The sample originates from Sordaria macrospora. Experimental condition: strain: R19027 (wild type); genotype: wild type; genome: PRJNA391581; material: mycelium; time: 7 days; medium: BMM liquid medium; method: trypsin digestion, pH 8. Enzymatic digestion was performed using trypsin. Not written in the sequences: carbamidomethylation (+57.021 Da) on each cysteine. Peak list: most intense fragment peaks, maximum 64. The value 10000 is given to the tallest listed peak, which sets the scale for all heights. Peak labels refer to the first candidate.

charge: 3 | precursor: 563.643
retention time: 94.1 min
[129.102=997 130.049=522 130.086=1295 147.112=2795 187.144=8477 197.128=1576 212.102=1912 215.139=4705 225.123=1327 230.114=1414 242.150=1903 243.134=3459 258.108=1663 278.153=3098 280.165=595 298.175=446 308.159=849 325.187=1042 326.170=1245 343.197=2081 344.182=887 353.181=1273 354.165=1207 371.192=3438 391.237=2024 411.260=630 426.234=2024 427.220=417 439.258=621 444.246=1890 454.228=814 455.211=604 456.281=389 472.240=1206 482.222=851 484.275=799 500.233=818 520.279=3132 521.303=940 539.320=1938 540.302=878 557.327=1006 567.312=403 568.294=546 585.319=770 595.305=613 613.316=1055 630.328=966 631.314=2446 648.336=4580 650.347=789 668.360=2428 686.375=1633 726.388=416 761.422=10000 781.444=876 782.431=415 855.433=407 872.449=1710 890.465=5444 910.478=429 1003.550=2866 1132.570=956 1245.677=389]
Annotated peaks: 147.112 y1, 278.153 y2, 391.237 y3, 520.279 y4, 648.336 y5, 761.422 y6, 890.465 y7, 1003.550 y8, 1245.677 y10, 215.139 b2, 343.197 b3, 444.246 b4, 557.327 b5, 686.375 b6, 129.102 y1-H2O, 130.086 y1-NH3, 630.328 y5-H2O, 631.314 y5-NH3, 872.449 y7-H2O, 197.128 b2-H2O, 325.187 b3-H2O, 326.170 b3-NH3, 426.234 b4-H2O, 427.220 b4-NH3, 539.320 b5-H2O, 540.302 b5-NH3, 668.360 b6-H2O, 781.444 b7-H2O, 782.431 b7-NH3, 910.478 b8-H2O, 187.144 a2, 212.102 int QT-H2O, 225.123 int LE-H2O, 230.114 int QT, 242.150 int IQ, 243.134 int LE, 258.108 int QE, 344.182 int TLE, 353.181 int ELQ-H2O, 371.192 int ELQ, 456.281 int IQTL, 472.240 int QTLE, 484.275 int LELQ, 500.233 int ELQE
Suggested sequence: TIQTLELELQEIMK
ID confidence: confident
Mods: none | Intensity explained: 87% | Taxon: Sordaria macrospora | Residues whose order the peaks leave open: T1-I2